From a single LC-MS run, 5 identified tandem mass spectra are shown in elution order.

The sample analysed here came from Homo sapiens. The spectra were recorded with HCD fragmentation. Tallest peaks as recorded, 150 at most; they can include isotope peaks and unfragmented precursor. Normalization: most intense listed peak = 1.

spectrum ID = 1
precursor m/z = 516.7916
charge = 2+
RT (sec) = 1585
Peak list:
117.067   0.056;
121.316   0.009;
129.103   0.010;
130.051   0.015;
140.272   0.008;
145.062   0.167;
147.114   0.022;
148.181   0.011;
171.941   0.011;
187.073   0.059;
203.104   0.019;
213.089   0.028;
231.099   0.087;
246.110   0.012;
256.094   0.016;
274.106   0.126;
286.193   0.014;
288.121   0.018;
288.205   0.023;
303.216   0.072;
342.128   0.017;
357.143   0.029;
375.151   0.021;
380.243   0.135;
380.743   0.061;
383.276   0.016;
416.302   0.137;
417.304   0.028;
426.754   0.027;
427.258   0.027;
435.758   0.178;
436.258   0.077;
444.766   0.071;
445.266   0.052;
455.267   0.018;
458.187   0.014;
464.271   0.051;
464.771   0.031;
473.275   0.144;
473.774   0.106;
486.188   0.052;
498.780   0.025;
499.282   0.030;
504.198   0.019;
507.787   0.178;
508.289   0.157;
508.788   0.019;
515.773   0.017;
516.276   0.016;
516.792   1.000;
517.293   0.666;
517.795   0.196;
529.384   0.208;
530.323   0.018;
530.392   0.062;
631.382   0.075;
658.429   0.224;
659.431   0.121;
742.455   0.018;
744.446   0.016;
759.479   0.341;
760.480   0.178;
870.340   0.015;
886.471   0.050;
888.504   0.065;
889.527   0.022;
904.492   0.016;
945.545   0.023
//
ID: SGETEILRK - near certain, 99%
Mods: none; Mass error: +7.3 ppm; Neutral mass: 1031.569 Da
Fragment assignments: 117.067 a2, 129.103 y1-H2O, 145.062 b2, 147.114 y1, 187.073 internal-GE, 203.104 internal-ET-CO, 213.089 internal-ET-H2O, 231.099 internal-ET, 246.110 a3, 256.094 b3-H2O, 274.106 b3, 286.193 y2-NH3, 288.121 internal-GET, 303.216 y2, 357.143 b4-H2O, 375.151 b4, 380.243 y6^2, 380.743 y6^2 M+1, 416.302 y3, 417.304 y3 M+1, 435.758 y7-H2O^2, 436.258 y7-H2O^2 M+1, 444.766 y7^2, 445.266 y7^2 M+1, 464.271 y8-H2O^2, 464.771 y8-H2O^2 M+1, 473.275 y8^2, 473.774 y8^2 M+1, 486.188 b5-H2O, 504.198 b5, 507.787 p-H2O^2, 508.289 p-H2O^2 M+1, 508.788 p-H2O^2 M+2, 516.792 p^2, 517.293 p^2 M+1, 517.795 p^2 M+2, 529.384 y4, 530.392 y4 M+1, 658.429 y5, 659.431 y5 M+1, 742.455 y6-NH3, 759.479 y6, 760.480 y6 M+1, 886.471 b8, 945.545 y8

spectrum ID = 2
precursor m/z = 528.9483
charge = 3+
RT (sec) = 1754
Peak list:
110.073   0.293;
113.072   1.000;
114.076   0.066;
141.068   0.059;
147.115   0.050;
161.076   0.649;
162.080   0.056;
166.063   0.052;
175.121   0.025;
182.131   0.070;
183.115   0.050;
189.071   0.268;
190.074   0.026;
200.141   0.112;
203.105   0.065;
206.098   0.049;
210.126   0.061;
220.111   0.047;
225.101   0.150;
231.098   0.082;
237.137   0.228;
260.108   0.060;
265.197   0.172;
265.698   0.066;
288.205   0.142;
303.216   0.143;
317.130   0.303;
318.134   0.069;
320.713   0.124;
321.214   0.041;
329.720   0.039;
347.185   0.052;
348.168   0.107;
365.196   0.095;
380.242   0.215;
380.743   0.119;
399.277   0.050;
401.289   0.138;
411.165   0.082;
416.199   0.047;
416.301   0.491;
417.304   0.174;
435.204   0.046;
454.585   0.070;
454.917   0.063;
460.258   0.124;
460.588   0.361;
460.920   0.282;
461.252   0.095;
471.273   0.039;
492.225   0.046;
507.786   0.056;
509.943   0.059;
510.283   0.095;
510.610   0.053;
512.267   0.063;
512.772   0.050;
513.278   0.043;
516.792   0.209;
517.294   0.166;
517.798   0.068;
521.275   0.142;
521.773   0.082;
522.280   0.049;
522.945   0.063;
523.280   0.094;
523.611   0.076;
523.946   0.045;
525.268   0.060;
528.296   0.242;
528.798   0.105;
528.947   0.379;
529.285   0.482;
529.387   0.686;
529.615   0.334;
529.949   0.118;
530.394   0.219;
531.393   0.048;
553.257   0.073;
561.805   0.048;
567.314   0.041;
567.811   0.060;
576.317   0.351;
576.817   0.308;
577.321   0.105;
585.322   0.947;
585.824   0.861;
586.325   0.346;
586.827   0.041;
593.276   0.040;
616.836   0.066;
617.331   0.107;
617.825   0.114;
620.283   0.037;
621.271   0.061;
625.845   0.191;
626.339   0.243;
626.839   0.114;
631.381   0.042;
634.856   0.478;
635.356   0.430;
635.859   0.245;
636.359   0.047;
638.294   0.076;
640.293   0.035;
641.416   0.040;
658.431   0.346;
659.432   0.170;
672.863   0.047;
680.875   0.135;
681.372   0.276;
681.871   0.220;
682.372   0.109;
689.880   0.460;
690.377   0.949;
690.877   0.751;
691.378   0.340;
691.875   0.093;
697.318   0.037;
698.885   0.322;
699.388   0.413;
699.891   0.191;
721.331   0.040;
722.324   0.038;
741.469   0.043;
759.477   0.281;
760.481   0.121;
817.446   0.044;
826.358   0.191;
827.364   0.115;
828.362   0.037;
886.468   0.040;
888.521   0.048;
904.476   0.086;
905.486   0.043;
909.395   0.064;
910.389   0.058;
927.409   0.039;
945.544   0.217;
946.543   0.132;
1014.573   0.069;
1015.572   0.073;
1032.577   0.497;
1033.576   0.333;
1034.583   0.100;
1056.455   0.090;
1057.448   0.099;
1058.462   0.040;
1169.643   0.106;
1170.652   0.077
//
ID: GMQVHSGETEILRK - near certain, 99%
Mods: none; Mass error: +8.9 ppm; Neutral mass: 1583.823 Da
Fragment assignments: 110.073 immonium H, 147.115 y1, 161.076 a2, 162.080 a2 M+1, 189.071 b2, 190.074 b2 M+1, 200.141 y3-NH3^2, 203.105 internal-ET-CO, 225.101 internal-HS, 231.098 internal-ET, 237.137 internal-VH, 260.108 internal-MQ, 265.197 y4^2, 265.698 y4^2 M+1, 303.216 y2, 317.130 b3, 318.134 b3 M+1, 320.713 y5-H2O^2, 321.214 y5-H2O^2 M+1, 329.720 y5^2, 365.196 internal-QVH, 380.242 y6^2, 380.743 y6^2 M+1, 399.277 y3-NH3, 411.165 internal-HSGE, 416.199 b4, 416.301 y3, 417.304 y3 M+1, 507.786 y9-H2O^2, 509.943 y13^3, 516.792 y9^2, 517.294 y9^2 M+1, 517.798 y9^2 M+2, 522.945 p-H2O^3, 523.280 p-H2O^3 M+1, 523.611 p-H2O^3 M+2, 523.946 p-H2O^3 M+3, 525.268 a5, 528.947 p^3, 529.285 p^3 M+1, 529.615 p^3 M+2, 529.949 p^3 M+3, 553.257 b5, 576.317 y10-H2O^2, 576.817 y10-H2O^2 M+1, 577.321 y10-H2O^2 M+2, 585.322 y10^2, 585.824 y10^2 M+1, 586.325 y10^2 M+2, 586.827 y10^2 M+3, 626.339 y11-NH3^2, 626.839 y11-NH3^2 M+1, 634.856 y11^2, 635.356 y11^2 M+1, 635.859 y11^2 M+2, 636.359 y11^2 M+3, 640.293 b6, 658.431 y5, 659.432 y5 M+1, 689.880 y12-H2O^2, 690.377 y12-NH3^2, 690.877 y12-NH3^2 M+1, 691.378 y12-NH3^2 M+2, 691.875 y12-NH3^2 M+3, 697.318 b7, 698.885 y12^2, 699.388 y12^2 M+1, 699.891 y12^2 M+2, 741.469 y6-H2O, 759.477 y6, 760.481 y6 M+1, 826.358 b8, 827.364 b8 M+1, 828.362 b8 M+2, 888.521 y7, 909.395 b9-H2O, 927.409 b9, 945.544 y8, 946.543 y8 M+1, 1014.573 y9-H2O, 1015.572 y9-H2O M+1, 1032.577 y9, 1033.576 y9 M+1, 1034.583 y9 M+2, 1056.455 b10, 1169.643 y10, 1170.652 y10 M+1

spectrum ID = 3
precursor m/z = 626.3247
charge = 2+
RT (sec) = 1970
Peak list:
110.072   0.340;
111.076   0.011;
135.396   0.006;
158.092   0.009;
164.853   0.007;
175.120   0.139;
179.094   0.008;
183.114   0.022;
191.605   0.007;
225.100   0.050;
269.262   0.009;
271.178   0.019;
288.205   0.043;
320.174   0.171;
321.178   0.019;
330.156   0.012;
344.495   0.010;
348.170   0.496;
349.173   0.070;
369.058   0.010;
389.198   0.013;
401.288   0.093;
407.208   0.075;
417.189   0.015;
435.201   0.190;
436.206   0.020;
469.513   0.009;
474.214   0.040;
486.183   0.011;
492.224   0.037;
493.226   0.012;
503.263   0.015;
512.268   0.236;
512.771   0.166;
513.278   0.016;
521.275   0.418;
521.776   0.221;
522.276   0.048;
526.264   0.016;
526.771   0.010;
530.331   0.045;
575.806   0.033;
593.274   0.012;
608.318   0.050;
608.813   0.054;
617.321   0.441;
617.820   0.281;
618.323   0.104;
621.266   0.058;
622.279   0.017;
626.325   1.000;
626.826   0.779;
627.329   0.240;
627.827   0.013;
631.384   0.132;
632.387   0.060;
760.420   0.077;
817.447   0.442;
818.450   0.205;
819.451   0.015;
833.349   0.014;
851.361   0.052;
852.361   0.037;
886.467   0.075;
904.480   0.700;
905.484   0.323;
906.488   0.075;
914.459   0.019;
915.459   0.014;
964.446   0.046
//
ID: (pyro)-QVHSGETEILR - near certain, 99%
Mods: cyclisation to pyroglutamate on the N-terminus; Mass error: +7.5 ppm; Neutral mass: 1250.635 Da
Fragment assignments: 110.072 immonium H, 111.076 immonium H M+1, 158.092 y1-NH3, 175.120 y1, 183.114 a2, 225.100 internal-HS, 271.178 y2-NH3, 288.205 y2, 320.174 a3, 321.178 a3 M+1, 330.156 b3-H2O, 348.170 b3, 349.173 b3 M+1, 401.288 y3, 407.208 a4, 417.189 b4-H2O, 435.201 b4, 436.206 b4 M+1, 474.214 b5-H2O, 492.224 b5, 493.226 b5 M+1, 512.268 y9-H2O^2, 512.771 y9-H2O^2 M+1, 521.275 y9^2, 521.776 y9^2 M+1, 522.276 y9^2 M+2, 530.331 y4, 593.274 a6, 617.321 p-H2O^2, 617.820 p-H2O^2 M+1, 618.323 p-H2O^2 M+2, 621.266 b6, 626.325 p^2, 626.826 p^2 M+1, 627.329 p^2 M+2, 627.827 p^2 M+3, 631.384 y5, 632.387 y5 M+1, 760.420 y6, 817.447 y7, 818.450 y7 M+1, 819.451 y7 M+2, 833.349 b8-H2O, 851.361 b8, 852.361 b8 M+1, 886.467 y8-H2O, 904.480 y8, 905.484 y8 M+1, 906.488 y8 M+2, 964.446 b9

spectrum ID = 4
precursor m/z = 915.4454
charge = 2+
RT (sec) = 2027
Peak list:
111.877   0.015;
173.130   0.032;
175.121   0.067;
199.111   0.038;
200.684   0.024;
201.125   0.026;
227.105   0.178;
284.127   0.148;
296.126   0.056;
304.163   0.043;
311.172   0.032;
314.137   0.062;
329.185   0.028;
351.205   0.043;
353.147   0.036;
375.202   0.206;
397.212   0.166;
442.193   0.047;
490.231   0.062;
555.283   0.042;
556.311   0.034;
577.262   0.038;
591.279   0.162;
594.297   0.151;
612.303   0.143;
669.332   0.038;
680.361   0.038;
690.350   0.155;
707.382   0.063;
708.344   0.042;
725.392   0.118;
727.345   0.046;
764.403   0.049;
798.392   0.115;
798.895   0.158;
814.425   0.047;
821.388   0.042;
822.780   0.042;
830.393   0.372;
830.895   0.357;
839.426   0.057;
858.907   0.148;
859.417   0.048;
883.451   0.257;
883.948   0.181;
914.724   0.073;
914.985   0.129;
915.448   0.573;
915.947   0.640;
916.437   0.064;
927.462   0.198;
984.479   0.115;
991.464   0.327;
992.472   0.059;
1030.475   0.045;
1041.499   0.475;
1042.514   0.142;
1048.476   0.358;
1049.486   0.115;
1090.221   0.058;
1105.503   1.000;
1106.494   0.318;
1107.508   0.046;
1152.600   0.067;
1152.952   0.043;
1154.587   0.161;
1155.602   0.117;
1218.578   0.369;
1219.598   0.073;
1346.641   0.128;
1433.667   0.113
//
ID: LGPESQLGGPGM(ox)VTDAER - near certain, 98%
Mods: oxidation on M12; Mass error: +7.5 ppm; Neutral mass: 1828.876 Da
Fragment assignments: 173.130 internal-VT-CO, 175.121 y1, 199.111 internal-PE-CO, 201.125 internal-VT, 227.105 internal-PE, 284.127 internal-GPE, 296.126 internal-PES-H2O, 304.163 y2, 311.172 internal-SQL-H2O, 314.137 internal-PES, 329.185 internal-SQL, 375.202 y3, 397.212 b4, 490.231 y4, 555.283 internal-PESQL, 591.279 y5, 594.297 b6-H2O, 612.303 b6, 690.350 y6, 707.382 b7-H2O, 708.344 y14-H2O^2, 725.392 b7, 764.403 b8-H2O, 798.392 y16-CH4SO^2, 798.895 y16-CH4SO^2 M+1, 821.388 y16-H2O^2, 830.393 y16^2, 830.895 y16^2 M+1, 839.426 b9, 858.907 y17^2, 883.451 p-CH4SO^2, 883.948 p-CH4SO^2 M+1, 915.448 p^2, 915.947 p^2 M+1, 927.462 y9-CH4SO, 984.479 y10-CH4SO, 991.464 y9, 992.472 y9 M+1, 1030.475 y10-H2O, 1041.499 y11-CH4SO, 1048.476 y10, 1049.486 y10 M+1, 1105.503 y11, 1154.587 y12-CH4SO, 1218.578 y12, 1346.641 y13, 1433.667 y14

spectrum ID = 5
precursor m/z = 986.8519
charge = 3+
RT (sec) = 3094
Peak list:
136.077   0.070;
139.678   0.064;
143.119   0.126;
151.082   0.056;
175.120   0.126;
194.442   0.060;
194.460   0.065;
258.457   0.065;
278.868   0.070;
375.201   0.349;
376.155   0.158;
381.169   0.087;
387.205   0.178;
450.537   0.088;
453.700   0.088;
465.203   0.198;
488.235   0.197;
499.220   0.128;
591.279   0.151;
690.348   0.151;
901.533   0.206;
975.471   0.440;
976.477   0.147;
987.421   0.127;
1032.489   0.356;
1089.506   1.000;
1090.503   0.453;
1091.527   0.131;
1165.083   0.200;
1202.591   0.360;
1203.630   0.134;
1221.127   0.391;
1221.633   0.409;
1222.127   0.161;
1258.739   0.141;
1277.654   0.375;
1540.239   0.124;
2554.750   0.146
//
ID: GISFIINRPFLGPESQLGGPGMVTDAER - very likely, 90%
Mods: none; Mass error: +9.1 ppm; Neutral mass: 2957.534 Da
Fragment assignments: 143.119 a2, 175.120 y1, 375.201 y3, 387.205 b4-H2O, 488.235 y9^2, 591.279 y5, 690.348 y6, 901.533 b8, 975.471 y9, 976.477 y9 M+1, 1032.489 y10, 1089.506 y11, 1090.503 y11 M+1, 1202.591 y12, 1221.127 y23^2, 1221.633 y23^2 M+1, 1222.127 y23^2 M+2, 1258.739 b11